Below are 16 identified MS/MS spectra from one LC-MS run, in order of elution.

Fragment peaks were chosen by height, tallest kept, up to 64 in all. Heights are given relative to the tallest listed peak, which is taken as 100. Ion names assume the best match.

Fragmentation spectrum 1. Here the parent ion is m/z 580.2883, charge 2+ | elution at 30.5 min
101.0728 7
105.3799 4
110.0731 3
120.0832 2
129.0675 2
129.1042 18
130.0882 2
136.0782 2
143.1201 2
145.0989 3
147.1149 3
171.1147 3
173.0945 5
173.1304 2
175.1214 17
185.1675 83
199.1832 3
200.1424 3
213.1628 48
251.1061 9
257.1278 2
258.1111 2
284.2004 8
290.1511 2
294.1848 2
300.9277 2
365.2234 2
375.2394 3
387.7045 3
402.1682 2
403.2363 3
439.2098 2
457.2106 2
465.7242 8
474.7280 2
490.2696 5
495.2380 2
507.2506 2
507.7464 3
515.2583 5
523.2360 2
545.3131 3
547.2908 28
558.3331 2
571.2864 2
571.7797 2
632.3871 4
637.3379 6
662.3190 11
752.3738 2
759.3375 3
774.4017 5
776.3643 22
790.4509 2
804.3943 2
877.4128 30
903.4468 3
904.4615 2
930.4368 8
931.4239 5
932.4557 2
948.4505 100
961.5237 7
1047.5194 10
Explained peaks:
175.1214 → y1 +R
375.2394 → y3 +SI
490.2696 → y4 +D
637.3379 → y5 +F
774.4017 → y6 +H
387.7045 → y6++
903.4468 → y7 +E
129.0675 → b2 +GA
257.1278 → b3 +Q
523.2360 → b5 +EH
507.2506 → y8-H2O++
507.7464 → y8-NH3++
101.0728 → a2
495.2380 → a5
571.2864 → p-H2O++
571.7797 → p-NH3++
110.0731 → imm. H
120.0832 → imm. F
Leading candidate: GAQEHFDSIR
How sure: 90%
Backbone bonds with an ion: 7 of 9
From protein: DUF2479 domain-containing protein (CNY62_01455, A0A1D2L706)
Residues whose order the peaks leave open: G1-A2, S8-I9
Likely interfering peptide: IVATNDGSLDR, 2+, precursor 580.81. Ions: b2 213.1628, b3 284.2004, y2 290.1511, y3 403.2363, y5 547.2908, y6 662.3190, y7 776.3643, y8 877.4128, y9 948.4505, y10 1047.5194

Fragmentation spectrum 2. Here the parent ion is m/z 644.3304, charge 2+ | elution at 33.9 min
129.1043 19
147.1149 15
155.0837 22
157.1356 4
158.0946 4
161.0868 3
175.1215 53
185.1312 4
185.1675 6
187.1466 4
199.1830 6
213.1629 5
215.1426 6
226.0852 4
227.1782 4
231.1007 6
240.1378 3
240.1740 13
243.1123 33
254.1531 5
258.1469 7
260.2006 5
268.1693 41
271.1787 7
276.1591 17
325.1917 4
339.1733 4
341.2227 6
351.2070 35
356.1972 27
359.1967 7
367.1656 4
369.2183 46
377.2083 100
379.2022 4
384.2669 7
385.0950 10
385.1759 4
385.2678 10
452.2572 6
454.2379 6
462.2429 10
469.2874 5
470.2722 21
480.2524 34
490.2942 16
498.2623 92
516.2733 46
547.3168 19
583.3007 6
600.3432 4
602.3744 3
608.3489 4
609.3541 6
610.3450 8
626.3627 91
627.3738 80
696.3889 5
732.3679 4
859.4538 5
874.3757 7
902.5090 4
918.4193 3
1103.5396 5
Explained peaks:
175.1215 → y1 +R
583.3007 → y5
696.3889 → y6 +I
859.4538 → y7 +Y
185.1312 → b2 +IA
158.0946 → y1-NH3
157.1356 → a2
Leading candidate: IADEYIEAHAR
How sure: 90%
Backbone bonds with an ion: 5 of 10
Residues whose order the peaks leave open: I1-A2, D3-E4, E7-A10

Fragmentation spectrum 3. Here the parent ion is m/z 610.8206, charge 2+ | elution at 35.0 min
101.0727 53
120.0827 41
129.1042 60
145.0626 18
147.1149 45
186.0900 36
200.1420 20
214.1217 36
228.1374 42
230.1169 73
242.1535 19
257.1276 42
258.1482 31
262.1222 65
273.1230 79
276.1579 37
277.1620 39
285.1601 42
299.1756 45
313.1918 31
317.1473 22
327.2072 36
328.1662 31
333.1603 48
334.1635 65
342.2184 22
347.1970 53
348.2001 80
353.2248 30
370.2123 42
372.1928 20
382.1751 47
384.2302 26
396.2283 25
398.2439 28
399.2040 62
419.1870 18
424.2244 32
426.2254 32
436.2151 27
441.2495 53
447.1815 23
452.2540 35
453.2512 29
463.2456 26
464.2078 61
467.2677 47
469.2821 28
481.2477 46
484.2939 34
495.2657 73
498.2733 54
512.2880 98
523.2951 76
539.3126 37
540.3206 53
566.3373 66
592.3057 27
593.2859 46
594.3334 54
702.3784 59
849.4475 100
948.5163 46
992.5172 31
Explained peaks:
426.2254 → y3 +HNR
539.3126 → y4 +L
702.3784 → y5 +Y
849.4475 → y6 +F
948.5163 → y7 +V
145.0626 → b2 +SG
273.1230 → b3 +Q
372.1928 → b4 +V
101.0727 → imm. Q
120.0827 → imm. F
Leading candidate: SGQVFYLHNR
How sure: 99%
Backbone bonds with an ion: 6 of 9
From protein: Transcription-repair-coupling factor (mfd, A0A2X0SDE7)
Residues whose order the peaks leave open: S1-G2, H8-R10

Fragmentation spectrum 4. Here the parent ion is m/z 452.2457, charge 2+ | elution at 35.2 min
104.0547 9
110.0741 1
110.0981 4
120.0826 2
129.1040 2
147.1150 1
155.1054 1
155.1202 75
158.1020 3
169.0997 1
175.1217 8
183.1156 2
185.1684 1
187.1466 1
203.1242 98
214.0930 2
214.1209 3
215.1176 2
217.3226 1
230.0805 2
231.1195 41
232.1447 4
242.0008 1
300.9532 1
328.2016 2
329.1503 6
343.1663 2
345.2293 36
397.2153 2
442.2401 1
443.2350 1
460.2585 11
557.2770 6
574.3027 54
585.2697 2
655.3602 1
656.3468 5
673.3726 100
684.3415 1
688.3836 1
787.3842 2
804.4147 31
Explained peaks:
175.1217 → y1 +R
232.1447 → y2 +G
345.2293 → y3 +L
460.2585 → y4 +D
574.3027 → y5 +N
673.3726 → y6 +V
804.4147 → y7 +M
231.1195 → b2 +VM
215.1176 → y2-NH3
328.2016 → y3-NH3
557.2770 → y5-NH3
655.3602 → y6-H2O
656.3468 → y6-NH3
787.3842 → y7-NH3
203.1242 → a2
214.1209 → int VN
230.0805 → int ND
329.1503 → int VND
343.1663 → int NDL
104.0547 → imm. M
Leading candidate: VMVNDLGR
How sure: 99%
Backbone bonds with an ion: 7 of 7
From protein: Translation initiation factor IF-2 (infB, A0A1D2K5S3)
Residues whose order the peaks leave open: none

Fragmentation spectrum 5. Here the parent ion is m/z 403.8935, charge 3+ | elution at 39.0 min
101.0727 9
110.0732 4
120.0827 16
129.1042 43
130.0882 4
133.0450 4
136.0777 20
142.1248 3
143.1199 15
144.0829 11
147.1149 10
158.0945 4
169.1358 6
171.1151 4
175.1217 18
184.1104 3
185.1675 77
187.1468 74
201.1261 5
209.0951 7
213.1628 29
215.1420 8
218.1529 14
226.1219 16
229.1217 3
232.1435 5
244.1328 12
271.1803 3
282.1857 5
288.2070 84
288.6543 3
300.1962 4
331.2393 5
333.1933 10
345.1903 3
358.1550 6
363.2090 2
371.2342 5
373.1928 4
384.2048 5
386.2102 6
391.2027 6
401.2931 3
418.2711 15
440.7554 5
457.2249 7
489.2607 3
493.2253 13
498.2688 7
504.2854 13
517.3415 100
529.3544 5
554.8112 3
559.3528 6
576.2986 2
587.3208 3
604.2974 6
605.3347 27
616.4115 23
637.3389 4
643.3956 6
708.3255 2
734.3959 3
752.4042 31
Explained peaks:
175.1217 → y1 +R
288.2070 → y2 +I
504.2854 → y4 +TD
752.4042 → y6 +FT
440.7554 → y7++ +K
498.2688 → y8++ +D
554.8112 → y9++ +L
215.1420 → b2 +TL
605.3347 → b5 +DKF
158.0945 → y1-NH3
271.1803 → y2-NH3
386.2102 → y3-NH3
244.1328 → y4-NH3++
734.3959 → y6-H2O
489.2607 → y8-H2O++
587.3208 → b5-H2O
187.1468 → a2
391.2027 → int DKF
120.0827 → imm. F
Leading candidate: TLDKFTTDIR
How sure: 99%
Backbone bonds with an ion: 8 of 9
From protein: GTPase Der (der, A0A1D2JX04)
Residues whose order the peaks leave open: T7-D8

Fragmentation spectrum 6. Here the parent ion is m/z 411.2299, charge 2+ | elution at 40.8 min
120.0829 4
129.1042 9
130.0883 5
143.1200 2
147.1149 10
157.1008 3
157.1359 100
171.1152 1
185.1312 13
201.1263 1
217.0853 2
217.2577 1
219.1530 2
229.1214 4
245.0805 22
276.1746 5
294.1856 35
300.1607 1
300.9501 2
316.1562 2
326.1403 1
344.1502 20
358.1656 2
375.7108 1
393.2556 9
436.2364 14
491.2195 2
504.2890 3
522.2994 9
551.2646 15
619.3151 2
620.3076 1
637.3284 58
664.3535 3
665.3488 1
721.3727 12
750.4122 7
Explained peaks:
147.1149 → y1 +K
294.1856 → y2 +F
393.2556 → y3 +V
522.2994 → y4 +E
637.3284 → y5 +D
750.4122 → y6 +I
375.7108 → y6++
185.1312 → b2 +AI
300.1607 → b3 +D
129.1042 → y1-H2O
130.0883 → y1-NH3
276.1746 → y2-H2O
504.2890 → y4-H2O
619.3151 → y5-H2O
620.3076 → y5-NH3
157.1359 → a2
201.1263 → int ID-CO
217.0853 → int DE-CO
229.1214 → int ID
245.0805 → int DE
326.1403 → int DEV-H2O
344.1502 → int DEV
358.1656 → int IDE
491.2195 → int DEVF
120.0829 → imm. F
Leading candidate: AIDEVFK
How sure: 99%
Backbone bonds with an ion: 6 of 6
From protein: Adenylate kinase (adk, A0A1D2KD15)
Residues whose order the peaks leave open: none

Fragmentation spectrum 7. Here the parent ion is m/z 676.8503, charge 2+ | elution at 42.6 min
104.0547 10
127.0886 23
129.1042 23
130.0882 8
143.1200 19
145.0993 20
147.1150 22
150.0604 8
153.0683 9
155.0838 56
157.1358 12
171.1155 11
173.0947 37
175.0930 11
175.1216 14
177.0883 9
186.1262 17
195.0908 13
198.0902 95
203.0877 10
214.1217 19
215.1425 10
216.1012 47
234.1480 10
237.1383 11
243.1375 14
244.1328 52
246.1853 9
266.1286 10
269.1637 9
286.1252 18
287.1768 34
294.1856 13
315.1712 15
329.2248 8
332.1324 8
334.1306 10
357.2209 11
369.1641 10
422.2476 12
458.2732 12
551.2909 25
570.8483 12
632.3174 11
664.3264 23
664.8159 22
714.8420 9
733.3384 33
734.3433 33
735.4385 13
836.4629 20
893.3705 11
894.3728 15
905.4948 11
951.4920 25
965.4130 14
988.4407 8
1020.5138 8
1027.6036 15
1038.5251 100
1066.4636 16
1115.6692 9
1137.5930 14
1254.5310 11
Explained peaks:
147.1150 → y1 +K
294.1856 → y2 +F
422.2476 → y3 +Q
551.2909 → y4 +E
836.4629 → y7 +TAI
951.4920 → y8 +D
1038.5251 → y9 +S
1137.5930 → y10 +V
216.1012 → b3 +GSA
315.1712 → b4 +V
129.1042 → y1-H2O
130.0882 → y1-NH3
1020.5138 → y9-H2O
198.0902 → b3-H2O
287.1768 → a4
Leading candidate: GSAVSDTAIEQFK
How sure: 99%
Backbone bonds with an ion: 8 of 12
From protein: Tagatose 1,6-diphosphate aldolase (lacD, A0A1D2LMW7)
Residues whose order the peaks leave open: G1-A3, T7-I9

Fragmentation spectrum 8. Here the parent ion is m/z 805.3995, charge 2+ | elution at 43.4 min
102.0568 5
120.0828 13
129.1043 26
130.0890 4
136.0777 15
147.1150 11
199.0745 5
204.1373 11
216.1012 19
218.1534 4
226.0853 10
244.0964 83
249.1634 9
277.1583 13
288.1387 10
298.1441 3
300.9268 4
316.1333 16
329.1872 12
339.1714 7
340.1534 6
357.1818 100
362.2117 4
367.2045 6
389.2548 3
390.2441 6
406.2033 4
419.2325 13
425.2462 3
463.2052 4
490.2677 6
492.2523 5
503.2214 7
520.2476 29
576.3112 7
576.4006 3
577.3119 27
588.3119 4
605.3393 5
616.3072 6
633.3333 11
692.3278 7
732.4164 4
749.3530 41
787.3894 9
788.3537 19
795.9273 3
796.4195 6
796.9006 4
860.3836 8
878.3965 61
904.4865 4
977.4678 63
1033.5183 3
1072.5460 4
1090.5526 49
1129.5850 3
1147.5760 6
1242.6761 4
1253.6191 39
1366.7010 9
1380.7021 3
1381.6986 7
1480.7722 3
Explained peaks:
147.1150 → y1 +K
218.1534 → y2 +A
362.2117 → y4 +GS
419.2325 → y5 +G
490.2677 → y6 +A
692.3278 → y8 +DS
749.3530 → y9 +G
878.3965 → y10 +E
977.4678 → y11 +V
1090.5526 → y12 +L
1253.6191 → y13 +Y
1366.7010 → y14 +L
244.0964 → b2 +NE
357.1818 → b3 +L
520.2476 → b4 +Y
633.3333 → b5 +L
129.1043 → y1-H2O
130.0890 → y1-NH3
860.3836 → y10-H2O
1072.5460 → y12-H2O
226.0853 → b2-H2O
339.1714 → b3-H2O
340.1534 → b3-NH3
503.2214 → b4-NH3
616.3072 → b5-NH3
216.1012 → a2
329.1872 → a3
492.2523 → a4
605.3393 → a5
249.1634 → int LY-CO
277.1583 → int LY
390.2441 → int LYL
406.2033 → int ELY
102.0568 → imm. E
136.0777 → imm. Y
Leading candidate: NELYLVEGDSAGGSAK
How sure: 95%
Backbone bonds with an ion: 12 of 15
Residues whose order the peaks leave open: N1-E2, D9-S10, G13-S14

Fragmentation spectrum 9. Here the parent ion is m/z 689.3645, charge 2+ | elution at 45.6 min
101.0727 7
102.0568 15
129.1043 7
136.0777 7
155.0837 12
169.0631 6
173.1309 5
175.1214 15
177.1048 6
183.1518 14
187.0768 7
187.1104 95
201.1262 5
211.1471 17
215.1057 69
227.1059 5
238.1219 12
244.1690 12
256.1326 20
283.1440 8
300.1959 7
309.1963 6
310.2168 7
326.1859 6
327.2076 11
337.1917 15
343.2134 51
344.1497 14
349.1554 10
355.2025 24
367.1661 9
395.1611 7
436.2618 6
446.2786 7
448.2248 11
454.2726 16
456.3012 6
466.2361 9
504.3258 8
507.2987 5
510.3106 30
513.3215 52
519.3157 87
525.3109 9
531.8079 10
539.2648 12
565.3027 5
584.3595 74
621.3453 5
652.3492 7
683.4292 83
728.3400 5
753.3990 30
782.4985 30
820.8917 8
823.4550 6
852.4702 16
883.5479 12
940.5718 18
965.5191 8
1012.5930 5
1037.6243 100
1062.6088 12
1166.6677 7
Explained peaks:
175.1214 → y1 +R
539.2648 → y4 +YSN
652.3492 → y5 +I
753.3990 → y6 +T
852.4702 → y7 +V
1062.6088 → y9 +PL
531.8079 → y9++
187.0768 → b2 +EG
169.0631 → b2-H2O
395.1611 → b4-H2O
102.0568 → a1
136.0777 → imm. Y
Leading candidate: EGEPLVTIYSNR
How sure: 90%
Backbone bonds with an ion: 7 of 11
Residues whose order the peaks leave open: E1-G2, P4-L5, Y9-N11

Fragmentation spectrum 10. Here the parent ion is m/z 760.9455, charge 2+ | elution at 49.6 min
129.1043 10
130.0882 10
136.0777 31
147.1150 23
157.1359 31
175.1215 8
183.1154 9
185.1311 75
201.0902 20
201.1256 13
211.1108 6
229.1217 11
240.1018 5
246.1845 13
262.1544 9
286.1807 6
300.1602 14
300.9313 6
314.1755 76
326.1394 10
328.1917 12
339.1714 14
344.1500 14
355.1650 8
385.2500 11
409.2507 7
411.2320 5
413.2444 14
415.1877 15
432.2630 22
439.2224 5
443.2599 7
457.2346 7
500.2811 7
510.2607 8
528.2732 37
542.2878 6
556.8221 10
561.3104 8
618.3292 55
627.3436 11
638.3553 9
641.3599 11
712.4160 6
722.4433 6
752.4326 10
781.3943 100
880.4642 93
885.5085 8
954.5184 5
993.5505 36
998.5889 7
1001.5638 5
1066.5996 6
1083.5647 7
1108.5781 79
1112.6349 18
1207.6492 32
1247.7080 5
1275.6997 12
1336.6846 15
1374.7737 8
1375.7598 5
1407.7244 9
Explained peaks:
147.1150 → y1 +K
246.1845 → y2 +V
409.2507 → y3 +Y
722.4433 → b6
885.5085 → b7 +Y
443.2599 → b7++
998.5889 → b8 +L
1112.6349 → b9 +N
556.8221 → b9++
1275.6997 → b10 +Y
638.3553 → b10++
1374.7737 → b11 +V
129.1043 → y1-H2O
130.0882 → y1-NH3
1247.7080 → a10
752.4326 → p-NH3++
136.0777 → imm. Y
Leading candidate: RPLIQNYLNYVK
How sure: 99%
Backbone bonds with an ion: 6 of 11
From protein: Peptidase U32 (yrrN, A0A1D2L7X8)
Residues whose order the peaks leave open: R1-N6
Likely interfering peptide: IAEVDIVYGEGISR, 2+, precursor 760.91. Ions: y1 175.1215, b2 185.1311, y2 262.1544, b3 314.1755, b4 413.2444, y4 432.2630, b5 528.2732, y5 561.3104, y6 618.3292, b6 641.3599, y7 781.3943, y8 880.4642, y9 993.5505, y10 1108.5781, y11 1207.6492, y13 1407.7244

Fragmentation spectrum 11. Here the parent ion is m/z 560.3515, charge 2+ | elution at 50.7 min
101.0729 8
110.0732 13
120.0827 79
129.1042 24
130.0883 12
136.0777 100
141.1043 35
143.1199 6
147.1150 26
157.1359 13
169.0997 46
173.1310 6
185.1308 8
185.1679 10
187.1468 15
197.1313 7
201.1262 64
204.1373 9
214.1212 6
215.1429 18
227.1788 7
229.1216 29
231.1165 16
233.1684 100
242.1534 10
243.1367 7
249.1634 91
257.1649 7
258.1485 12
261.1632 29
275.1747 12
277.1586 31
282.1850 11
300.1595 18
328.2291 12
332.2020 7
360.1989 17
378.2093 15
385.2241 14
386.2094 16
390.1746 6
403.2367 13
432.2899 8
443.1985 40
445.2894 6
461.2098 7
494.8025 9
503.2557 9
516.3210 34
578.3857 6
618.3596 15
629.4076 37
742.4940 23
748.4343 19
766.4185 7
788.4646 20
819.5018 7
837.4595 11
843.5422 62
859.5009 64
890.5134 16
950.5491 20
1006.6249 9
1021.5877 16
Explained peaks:
147.1150 → y1 +K
275.1747 → y2 +Q
403.2367 → y3 +Q
516.3210 → y4 +L
629.4076 → y5 +L
742.4940 → y6 +L
843.5422 → y7 +T
277.1586 → b2 +LY
378.2093 → b3 +T
129.1042 → y1-H2O
130.0883 → y1-NH3
257.1649 → y2-H2O
258.1485 → y2-NH3
385.2241 → y3-H2O
386.2094 → y3-NH3
494.8025 → y8-H2O++
360.1989 → b3-H2O
249.1634 → a2
328.2291 → int TLL
101.0729 → imm. Q
136.0777 → imm. Y
Leading candidate: LYTLLLQQK
How sure: 99%
Backbone bonds with an ion: 7 of 8
Residues whose order the peaks leave open: L1-Y2

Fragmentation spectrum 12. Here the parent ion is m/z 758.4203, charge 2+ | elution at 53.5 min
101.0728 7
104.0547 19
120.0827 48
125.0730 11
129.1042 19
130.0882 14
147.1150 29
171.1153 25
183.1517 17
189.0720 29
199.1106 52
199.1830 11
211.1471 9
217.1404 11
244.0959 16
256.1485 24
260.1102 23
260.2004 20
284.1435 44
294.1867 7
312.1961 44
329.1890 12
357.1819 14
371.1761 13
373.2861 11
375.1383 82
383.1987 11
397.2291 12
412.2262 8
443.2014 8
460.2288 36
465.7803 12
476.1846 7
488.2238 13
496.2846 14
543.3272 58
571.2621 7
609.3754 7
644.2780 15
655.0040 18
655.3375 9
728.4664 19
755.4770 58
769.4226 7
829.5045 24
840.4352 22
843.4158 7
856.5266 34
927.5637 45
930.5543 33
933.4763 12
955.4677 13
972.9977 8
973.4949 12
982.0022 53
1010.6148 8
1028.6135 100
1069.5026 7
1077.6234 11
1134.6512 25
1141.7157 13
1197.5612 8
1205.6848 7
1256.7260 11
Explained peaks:
147.1150 → y1 +K
260.2004 → y2 +I
373.2861 → y3 +I
755.4770 → y7
856.5266 → y8 +T
927.5637 → y9 +A
1028.6135 → y10 +T
1256.7260 → y12 +DI
189.0720 → b2 +MG
260.1102 → b3 +A
375.1383 → b4 +D
488.2238 → b5 +I
129.1042 → y1-H2O
130.0882 → y1-NH3
571.2621 → b6-H2O
460.2288 → a5
244.0959 → int GAD
357.1819 → int GADI
383.1987 → int PDGL
496.2846 → int PDGLI
104.0547 → imm. M
Leading candidate: MGADITATPDGLIIK
How sure: 99%
Backbone bonds with an ion: 10 of 14
From protein: 3-phosphoshikimate 1-carboxyvinyltransferase (aroA, A0A2X0RXE0)
Residues whose order the peaks leave open: M1-G2, P9-L12
Likely interfering peptide: TPIPWSSADNAGFTTGKPWLK, 3+, precursor 758.73. Ions: b2 199.1106, b3 312.1961, y7 829.5045, b8 840.4352, y8 930.5543, b9 955.4677, b10 1069.5026, y9 1077.6234, y10 1134.6512, y11 1205.6848

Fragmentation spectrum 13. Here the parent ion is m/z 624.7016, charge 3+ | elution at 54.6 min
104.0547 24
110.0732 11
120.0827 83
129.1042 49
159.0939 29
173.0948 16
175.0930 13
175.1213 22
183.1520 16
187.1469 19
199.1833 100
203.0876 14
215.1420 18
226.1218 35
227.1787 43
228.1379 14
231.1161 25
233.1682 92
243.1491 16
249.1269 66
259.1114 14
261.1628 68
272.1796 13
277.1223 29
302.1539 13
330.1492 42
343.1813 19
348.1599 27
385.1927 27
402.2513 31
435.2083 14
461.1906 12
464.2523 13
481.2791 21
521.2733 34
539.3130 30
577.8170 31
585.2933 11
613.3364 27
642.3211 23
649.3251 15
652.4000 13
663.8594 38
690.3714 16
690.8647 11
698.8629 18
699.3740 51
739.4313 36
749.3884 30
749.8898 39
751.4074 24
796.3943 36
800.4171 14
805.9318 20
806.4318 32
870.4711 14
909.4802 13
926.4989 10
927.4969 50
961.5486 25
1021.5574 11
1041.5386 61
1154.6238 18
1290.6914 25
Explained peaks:
261.1628 → y2 +NK
751.4074 → y6
961.5486 → y8 +PI
481.2791 → y8++
1290.6914 → y11 +PTM
227.1787 → b2 +LI
129.1042 → y1-H2O
243.1491 → y2-H2O
199.1833 → a2
104.0547 → imm. M
120.0827 → imm. F
Leading candidate: LIINKPTMPIEFTLNK
How sure: 90%
Backbone bonds with an ion: 5 of 15
From protein: DUF4318 domain-containing protein (CNY62_05375, A0A1D2LP85)
Residues whose order the peaks leave open: I3-K5, P6-M8, P9-I10, E11-L14, N15-K16

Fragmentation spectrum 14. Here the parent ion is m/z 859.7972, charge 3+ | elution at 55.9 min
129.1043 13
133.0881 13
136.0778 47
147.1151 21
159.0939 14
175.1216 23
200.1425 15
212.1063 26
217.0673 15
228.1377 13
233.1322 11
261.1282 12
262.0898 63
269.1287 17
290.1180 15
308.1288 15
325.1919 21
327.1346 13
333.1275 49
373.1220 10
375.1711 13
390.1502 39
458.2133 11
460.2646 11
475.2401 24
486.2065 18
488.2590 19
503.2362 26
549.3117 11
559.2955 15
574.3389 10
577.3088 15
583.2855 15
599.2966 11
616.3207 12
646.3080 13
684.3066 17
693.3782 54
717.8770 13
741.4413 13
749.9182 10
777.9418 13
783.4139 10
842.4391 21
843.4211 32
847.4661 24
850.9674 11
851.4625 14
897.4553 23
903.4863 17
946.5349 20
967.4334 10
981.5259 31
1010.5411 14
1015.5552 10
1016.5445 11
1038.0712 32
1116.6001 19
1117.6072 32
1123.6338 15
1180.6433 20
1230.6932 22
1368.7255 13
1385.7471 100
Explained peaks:
147.1151 → y1 +K
847.4661 → y7
946.5349 → y8 +V
1385.7471 → y12
693.3782 → y12++
749.9182 → y13++ +I
903.4863 → y16++ +GSY
981.5259 → y18++ +GV
1038.0712 → y19++ +L
262.0898 → b2 +M(ox)N
333.1275 → b3 +A
390.1502 → b4 +G
503.2362 → b5 +I
616.3207 → b6 +L
129.1043 → y1-H2O
1368.7255 → y12-NH3
269.1287 → b3-CH4SO
373.1220 → b4-NH3
486.2065 → b5-NH3
599.2966 → b6-NH3
475.2401 → a5
200.1425 → int NI-CO
228.1377 → int NI
290.1180 → int GSY-H2O
308.1288 → int GSY
327.1346 → int PDN
136.0778 → imm. Y
Leading candidate: M(ox)NAGILGVGSYIPDNIVTNKDLEK
How sure: 90%
Backbone bonds with an ion: 11 of 23
From protein: Beta-ketoacyl-[acyl-carrier-protein] synthase III (fabH, A0A1D2KCR8)
Residues whose order the peaks leave open: M1-N2, G7-V8, G9-Y11, P13-I16, T18-E23
Likely interfering peptide: YPNLITDNVLQEGIK, 2+, precursor 858.97. Ions: b2 261.1282, b3 375.1711, b4 488.2590, y9 1015.5552, y10 1116.6001

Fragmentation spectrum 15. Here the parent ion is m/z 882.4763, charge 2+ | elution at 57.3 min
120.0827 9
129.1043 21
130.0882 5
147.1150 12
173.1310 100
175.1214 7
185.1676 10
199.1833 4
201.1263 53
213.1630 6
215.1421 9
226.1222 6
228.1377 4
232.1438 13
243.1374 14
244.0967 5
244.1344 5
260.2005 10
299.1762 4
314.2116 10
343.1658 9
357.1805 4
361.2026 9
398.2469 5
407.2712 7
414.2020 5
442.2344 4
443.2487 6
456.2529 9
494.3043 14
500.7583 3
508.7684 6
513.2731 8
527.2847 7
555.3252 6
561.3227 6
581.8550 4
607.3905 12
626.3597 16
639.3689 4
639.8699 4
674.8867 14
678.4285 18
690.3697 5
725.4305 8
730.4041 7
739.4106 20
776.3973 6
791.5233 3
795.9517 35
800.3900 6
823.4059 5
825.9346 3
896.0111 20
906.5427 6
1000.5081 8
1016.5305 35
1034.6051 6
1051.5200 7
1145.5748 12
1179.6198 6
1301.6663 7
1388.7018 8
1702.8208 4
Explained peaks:
175.1214 → y1 +R
232.1438 → y2 +G
823.4059 → y7
1051.5200 → y9 +DI
1179.6198 → y10 +K
690.3697 → y12++ +SI
776.3973 → y14++ +GD
825.9346 → y15++ +V
213.1630 → b2 +IV
185.1676 → a2
120.0827 → imm. F
Leading candidate: IVGDSIKDIFETVDGR
How sure: 90%
Backbone bonds with an ion: 8 of 15
From protein: Ribonuclease J (rnjA, A0A1D2KE14)
Residues whose order the peaks leave open: G3-D4, S5-I6, D8-I9, F10-D14

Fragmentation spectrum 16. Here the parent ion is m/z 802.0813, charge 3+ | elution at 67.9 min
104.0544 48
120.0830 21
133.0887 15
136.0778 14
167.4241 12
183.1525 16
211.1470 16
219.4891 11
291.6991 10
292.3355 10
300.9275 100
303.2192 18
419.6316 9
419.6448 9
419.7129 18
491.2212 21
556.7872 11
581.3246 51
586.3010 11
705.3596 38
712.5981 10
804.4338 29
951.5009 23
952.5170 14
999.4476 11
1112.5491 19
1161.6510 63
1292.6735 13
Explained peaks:
303.2192 → y2 +RK
705.3596 → y6
804.4338 → y7 +V
951.5009 → y8 +F
1161.6510 → y10 +PL
581.3246 → y10++
1292.6735 → y11 +M
491.2212 → b4
999.4476 → b8
1112.5491 → b9 +L
586.3010 → b5-H2O
183.1525 → int PL-CO
211.1470 → int PL
104.0544 → imm. M
120.0830 → imm. F
136.0778 → imm. Y
Leading candidate: TPYELTYMLMPLFVSEADRK
How sure: 90%
Backbone bonds with an ion: 8 of 19
Residues whose order the peaks leave open: T1-E4, L5-M8, P11-L12, S15-D18, R19-K20

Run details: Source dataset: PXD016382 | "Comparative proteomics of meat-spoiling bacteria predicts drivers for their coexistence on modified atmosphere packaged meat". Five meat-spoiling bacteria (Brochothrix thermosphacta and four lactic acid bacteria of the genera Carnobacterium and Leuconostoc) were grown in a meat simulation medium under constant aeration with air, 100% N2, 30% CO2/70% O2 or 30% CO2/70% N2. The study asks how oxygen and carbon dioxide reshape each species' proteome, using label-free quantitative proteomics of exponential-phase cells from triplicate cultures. The sample: material: bacterial cells; medium: meat simulation medium; time: exponential growth phase. Digestion protease: trypsin. Instrument: Q Exactive HF-X; fragmentation: HCD.